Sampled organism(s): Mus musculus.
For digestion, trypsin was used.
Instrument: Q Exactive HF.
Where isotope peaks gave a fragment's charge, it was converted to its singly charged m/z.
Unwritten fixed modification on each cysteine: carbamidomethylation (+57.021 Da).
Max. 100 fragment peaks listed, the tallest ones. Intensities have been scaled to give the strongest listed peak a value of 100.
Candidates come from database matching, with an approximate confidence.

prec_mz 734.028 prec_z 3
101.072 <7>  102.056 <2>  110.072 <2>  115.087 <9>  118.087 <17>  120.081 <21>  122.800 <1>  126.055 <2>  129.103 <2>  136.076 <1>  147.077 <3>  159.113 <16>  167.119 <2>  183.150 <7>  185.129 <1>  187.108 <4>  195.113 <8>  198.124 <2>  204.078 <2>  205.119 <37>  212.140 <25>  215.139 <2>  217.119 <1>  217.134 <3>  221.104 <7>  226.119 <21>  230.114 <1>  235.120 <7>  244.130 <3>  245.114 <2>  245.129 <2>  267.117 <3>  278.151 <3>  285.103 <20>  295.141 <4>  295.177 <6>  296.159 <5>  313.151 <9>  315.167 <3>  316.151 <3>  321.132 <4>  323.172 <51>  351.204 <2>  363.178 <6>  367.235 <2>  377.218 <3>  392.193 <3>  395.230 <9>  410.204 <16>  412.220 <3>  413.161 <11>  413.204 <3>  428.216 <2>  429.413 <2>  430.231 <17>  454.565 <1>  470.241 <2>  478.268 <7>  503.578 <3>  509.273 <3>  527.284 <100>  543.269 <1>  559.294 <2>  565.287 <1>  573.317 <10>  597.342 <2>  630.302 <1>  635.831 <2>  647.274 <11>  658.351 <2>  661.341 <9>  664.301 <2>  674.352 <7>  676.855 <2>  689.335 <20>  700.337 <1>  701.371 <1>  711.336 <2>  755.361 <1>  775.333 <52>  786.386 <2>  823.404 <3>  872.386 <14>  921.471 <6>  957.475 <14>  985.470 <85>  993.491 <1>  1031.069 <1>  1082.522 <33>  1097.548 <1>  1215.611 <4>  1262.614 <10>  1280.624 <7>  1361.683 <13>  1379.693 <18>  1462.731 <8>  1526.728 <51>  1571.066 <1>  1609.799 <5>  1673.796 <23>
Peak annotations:
- 129.10: y1-H2O
- 244.13: y2-H2O
- 245.11: y2-NH3
- 1462.73: b12-H2O
- 101.07: Imm-Q
- 102.06: Imm-E
- 110.07: Imm-H
- 120.08: Imm-F
ID: NGDFPRQFKRPHVEETDK
Assignment confidence: 0.25